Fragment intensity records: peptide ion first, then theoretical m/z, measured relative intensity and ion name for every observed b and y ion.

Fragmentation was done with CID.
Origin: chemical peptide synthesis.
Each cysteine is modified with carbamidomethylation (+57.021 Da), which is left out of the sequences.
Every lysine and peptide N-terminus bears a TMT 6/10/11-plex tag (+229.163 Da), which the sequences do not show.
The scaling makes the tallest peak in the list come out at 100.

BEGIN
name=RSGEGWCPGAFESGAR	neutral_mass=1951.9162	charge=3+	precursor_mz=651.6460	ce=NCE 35
m/z|RelativeIntensity|assignment
246.156|1|y2
265.666|2|b3^2+
303.178|1|y3
330.187|12|b4^2+
358.698|5|b5^2+
369.182|2|y7^2+
386.271|2|b1
390.210|26|y4
446.220|22|y9^2+
451.738|6|b6^2+
473.303|10|b2
519.252|20|y5
526.235|9|y10^2+
530.325|3|b3
531.753|70|b7^2+
580.279|5|b8^2+
608.790|19|b9^2+
619.275|9|y11^2+
644.309|9|b10^2+
659.367|3|b4
666.321|20|y6
712.307|1|y13^2+
716.389|5|b5
717.843|12|b11^2+
737.358|15|y7
740.817|2|y14^2+
782.364|42|b12^2+
784.333|3|y15^2+
794.379|25|y8
825.880|9|b13^2+
854.391|17|b14^2+
889.910|13|b15^2+
891.432|100|y9
902.468|13|b6
1051.463|6|y10
1062.499|4|b7
1287.610|1|b10
1294.563|8|y12
END

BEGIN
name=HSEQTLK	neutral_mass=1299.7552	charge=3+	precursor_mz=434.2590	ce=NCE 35
m/z|RelativeIntensity|assignment
227.634|1|b2^2+
245.184|6|y2^2+
292.156|13|b3^2+
295.707|6|y3^2+
356.185|67|b4^2+
359.737|15|y4^2+
367.229|8|b1
376.276|100|y1
406.709|53|b5^2+
454.261|27|b2
463.251|12|b6^2+
467.774|1|y6^2+
489.360|55|y2
583.304|33|b3
590.407|37|y3
711.362|9|b4
718.466|4|y4
812.410|3|b5
END

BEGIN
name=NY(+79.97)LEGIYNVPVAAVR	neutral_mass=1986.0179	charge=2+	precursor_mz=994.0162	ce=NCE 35
m/z|RelativeIntensity|assignment
344.213|8|b1
345.224|5|y3
416.262|10|y4
515.330|2|y5
587.243|14|b2
612.383|100|y6
700.327|20|b3
700.898|4|y13^2+
711.451|21|y7
822.413|1|y14^2+
825.494|26|y8
829.369|51|b4
886.391|25|b5
988.557|13|y9
999.475|21|b6
1101.641|9|y10
1158.663|62|y11
1162.538|21|b7
1276.581|29|b8
1287.706|20|y12
1375.650|78|b9
1400.790|14|y13
1571.771|8|b11
1642.808|4|b12
1643.819|8|y14
1713.845|4|b13
1812.913|9|b14
END

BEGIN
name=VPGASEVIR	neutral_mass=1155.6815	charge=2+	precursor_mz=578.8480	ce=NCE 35
m/z|RelativeIntensity|assignment
175.119|3|y1
302.177|2|y5^2+
329.239|44|b1
387.271|8|y3
414.732|2|y8^2+
554.350|2|b4
731.405|1|y7
770.425|10|b6
828.457|100|y8
869.493|6|b7
982.577|7|b8
END

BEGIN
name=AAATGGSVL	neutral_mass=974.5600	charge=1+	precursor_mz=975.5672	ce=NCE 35
m/z|RelativeIntensity|assignment
301.207|7|b1
372.244|16|b2
443.282|23|b3
544.329|23|b4
601.351|16|b5
658.372|23|b6
675.367|2|y8
745.404|80|b7
844.473|100|b8
END

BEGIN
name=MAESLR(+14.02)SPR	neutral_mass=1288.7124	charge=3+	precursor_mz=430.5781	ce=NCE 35
m/z|RelativeIntensity|assignment
175.119|8|y1
180.106|6|y3^2+
265.164|2|y4^2+
272.172|7|y2
321.706|5|y5^2+
359.204|25|y3
361.211|15|b1
365.222|100|y6^2+
432.248|1|b2
465.262|10|y8^2+
466.265|11|b6^2+
509.781|16|b7^2+
529.320|2|y4
558.308|19|b8^2+
561.290|47|b3
648.322|20|b4
761.406|8|b5
931.523|1|b6
END